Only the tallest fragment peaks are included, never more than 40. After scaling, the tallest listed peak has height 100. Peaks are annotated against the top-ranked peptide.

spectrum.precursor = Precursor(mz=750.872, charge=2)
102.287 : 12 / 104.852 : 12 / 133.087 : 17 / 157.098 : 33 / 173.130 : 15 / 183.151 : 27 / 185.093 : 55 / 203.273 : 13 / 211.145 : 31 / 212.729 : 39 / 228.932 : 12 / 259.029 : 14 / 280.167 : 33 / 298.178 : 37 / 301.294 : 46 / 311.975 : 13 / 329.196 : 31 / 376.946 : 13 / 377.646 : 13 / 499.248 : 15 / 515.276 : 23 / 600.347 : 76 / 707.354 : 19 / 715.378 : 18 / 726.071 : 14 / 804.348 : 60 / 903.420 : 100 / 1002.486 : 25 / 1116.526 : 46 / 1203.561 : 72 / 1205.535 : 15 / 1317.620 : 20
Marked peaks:
  329.196 y3 +GPR
  515.276 y4 +W
  804.348 y6 +C(cam)E
  903.420 y7 +V
  1002.486 y8 +V
  1116.526 y9 +N
  1203.561 y10 +S
  707.354 y12++ +PL
  185.093 b2 +SP
  298.178 b3 +L
  499.248 b5 +SN
  280.167 b3-H2O
  157.098 a2
  183.151 internal PL-CO
  211.145 internal PL
Putative peptide: SPLSNVVC(cam)EWGPR (99%)
Modified residues: carbamidomethylation on C8 | Molecular formula: C65H101N19O20S | Bond coverage: 9 of 12 | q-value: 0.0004 | Protein match: Interleukin-6 receptor subunit alpha (IL6R, P08887) | Taxon: Homo sapiens | Measured neutral mass: 1499.729 Da

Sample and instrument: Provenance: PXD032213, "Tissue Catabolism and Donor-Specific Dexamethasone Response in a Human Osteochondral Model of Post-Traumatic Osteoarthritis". The biological source of the sample is Homo sapiens. Conditions of this sample: material: explant culture medium; clinical group: normal (Collins grade 0-1); treatment: mechanical injury + TNF-alpha/IL-6/sIL-6R; dose: 60% strain impact; 25 ng/mL TNF-alpha + 50 ng/mL IL-6 + 250 ng/mL sIL-6R; time: pooled medium days 3-21; medium: low-glucose phenol red-free DMEM. Protein cleavage by trypsin. Recorded with HCD fragmentation (instrument: Q Exactive HF-X).